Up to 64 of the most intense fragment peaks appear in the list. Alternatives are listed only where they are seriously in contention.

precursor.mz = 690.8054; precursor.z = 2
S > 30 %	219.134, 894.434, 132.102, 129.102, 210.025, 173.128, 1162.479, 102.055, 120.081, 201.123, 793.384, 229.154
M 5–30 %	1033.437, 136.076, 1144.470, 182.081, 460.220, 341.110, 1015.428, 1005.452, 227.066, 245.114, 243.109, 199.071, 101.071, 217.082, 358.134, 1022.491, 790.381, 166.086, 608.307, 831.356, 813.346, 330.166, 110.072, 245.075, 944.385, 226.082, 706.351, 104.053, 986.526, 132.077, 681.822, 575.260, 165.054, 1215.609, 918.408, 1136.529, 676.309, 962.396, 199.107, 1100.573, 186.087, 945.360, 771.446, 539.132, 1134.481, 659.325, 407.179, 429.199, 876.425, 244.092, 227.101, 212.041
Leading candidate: EDNQTSRMAESL - 0.99
Chemical formula: C53H89N17O24S
Mass error: -1.8 ppm
Share of listed intensity explained: 56%
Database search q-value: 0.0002
Observed mass: 1379.596 Da
Residues the ladder does not order: E1-D2
Identified fragments: 219.134 -> y2, 894.434 -> y8, 132.102 -> y1, 1162.479 -> b10, 102.055 -> a1, 201.123 -> y2-H2O, 793.384 -> y7, 1033.437 -> b9, 1144.470 -> b10-H2O, 341.110 -> b3-H2O, 1015.428 -> b9-H2O, 1005.452 -> y9-NH3, 227.066 -> b2-H2O, 243.109 -> internal NQ, 101.071 -> Imm-Q, 217.082 -> a2, 358.134 -> internal DNQ, 1022.491 -> y9, 831.356 -> b7, 813.346 -> b7-H2O, 330.166 -> y3-H2O, 245.075 -> b2, 944.385 -> b8-H2O, 706.351 -> y6, 104.053 -> Imm-M, 1136.529 -> y10, 962.396 -> b8, 945.360 -> b8-NH3, 1134.481 -> a10, 407.179 -> b7-H2O++, 876.425 -> y8-H2O

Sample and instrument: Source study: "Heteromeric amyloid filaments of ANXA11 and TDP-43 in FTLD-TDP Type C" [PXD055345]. The sample analysed here came from Homo sapiens. Proteolysis was carried out with chymotrypsin. Acquired on Q Exactive Plus with HCD.